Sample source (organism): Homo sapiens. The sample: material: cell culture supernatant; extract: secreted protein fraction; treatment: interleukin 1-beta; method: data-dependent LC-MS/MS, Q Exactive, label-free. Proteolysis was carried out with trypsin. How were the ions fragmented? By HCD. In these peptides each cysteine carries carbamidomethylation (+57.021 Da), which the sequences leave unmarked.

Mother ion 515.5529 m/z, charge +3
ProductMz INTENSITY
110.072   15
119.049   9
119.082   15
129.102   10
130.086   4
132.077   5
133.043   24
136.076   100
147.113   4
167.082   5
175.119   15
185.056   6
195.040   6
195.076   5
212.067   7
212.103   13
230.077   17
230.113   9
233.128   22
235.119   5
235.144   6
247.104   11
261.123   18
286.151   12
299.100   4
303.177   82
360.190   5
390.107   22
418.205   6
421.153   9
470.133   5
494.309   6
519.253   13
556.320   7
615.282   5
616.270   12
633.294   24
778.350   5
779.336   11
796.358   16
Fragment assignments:
133.043  imm C(cam)
136.076  imm Y
175.119  y1+
212.067  b2-H2O+
230.077  b2+
233.128  internal PY-CO
261.123  internal PY
286.151  y2-NH3+
303.177  y2+
360.190  internal PYV
390.107  b3+
418.205  y3+
421.153  internal CPY
470.133  b4-NH3+
519.253  y4+
615.282  y5-H2O+
616.270  y5-NH3+
633.294  y5+
778.350  y6-H2O+
779.336  y6-NH3+
796.358  y6+
Candidate: DNCPYVYNTDQR
How sure: near certain
Formula: C64H93N19O24S
Share of listed intensity explained: 75%
Bonds covered: 8 of 11
Protein: Thrombospondin-2 (THBS2, P35442)
Residues: 813-824